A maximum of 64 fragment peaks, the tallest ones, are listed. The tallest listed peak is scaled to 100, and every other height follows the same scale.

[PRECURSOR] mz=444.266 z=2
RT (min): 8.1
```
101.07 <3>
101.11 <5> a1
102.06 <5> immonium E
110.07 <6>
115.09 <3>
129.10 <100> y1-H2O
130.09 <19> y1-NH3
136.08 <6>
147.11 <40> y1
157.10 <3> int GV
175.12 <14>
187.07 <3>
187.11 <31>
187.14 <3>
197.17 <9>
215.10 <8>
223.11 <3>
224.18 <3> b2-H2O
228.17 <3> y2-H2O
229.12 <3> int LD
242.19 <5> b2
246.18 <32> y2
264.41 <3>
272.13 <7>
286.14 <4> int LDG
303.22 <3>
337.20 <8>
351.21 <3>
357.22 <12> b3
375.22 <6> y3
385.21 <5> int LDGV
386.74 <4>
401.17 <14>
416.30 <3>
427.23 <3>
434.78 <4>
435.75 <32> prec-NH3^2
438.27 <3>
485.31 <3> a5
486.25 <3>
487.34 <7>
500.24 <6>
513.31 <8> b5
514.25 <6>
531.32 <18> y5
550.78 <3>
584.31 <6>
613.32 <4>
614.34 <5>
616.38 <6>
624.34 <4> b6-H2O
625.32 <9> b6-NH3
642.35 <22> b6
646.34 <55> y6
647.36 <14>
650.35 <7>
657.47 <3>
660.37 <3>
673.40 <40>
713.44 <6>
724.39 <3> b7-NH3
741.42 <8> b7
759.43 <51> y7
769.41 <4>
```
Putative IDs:
1. KLDGVEVK | 99%
Elemental formula: C39H70N10O13
Calculated mass: 886.5124 Da
Explained intensity: 63%
Bonds covered: 6 of 7
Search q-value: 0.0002
Protein: AMP-dependent synthetase/ligase (DEACI_1319, A0A8S0XB22)
Location: 367-374
Species: Acididesulfobacillus acetoxydans
Neutral mass: 886.517 Da
Further peaks fit a co-eluting peptide: DVGEALKR (2+), giving y1 at 175.12 | b2 at 215.10 | b3 at 272.13 | y2 at 303.22 | b4 at 401.17 | y3 at 416.30 | y4 at 487.34 | y5 at 616.38 | y6 at 673.40

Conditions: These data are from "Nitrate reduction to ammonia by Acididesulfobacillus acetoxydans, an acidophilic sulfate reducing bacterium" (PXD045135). Species: Acididesulfobacillus acetoxydans. Recorded for this sample: strain: DSM 29876; material: cells; medium: anoxic basal medium with glycerol and yeast extract; time: mid-exponential phase; treatment: sulfate as electron acceptor (20 mM sulfate). Peptides were generated by digestion with trypsin. Acquisition: HCD on Orbitrap Exploris 480.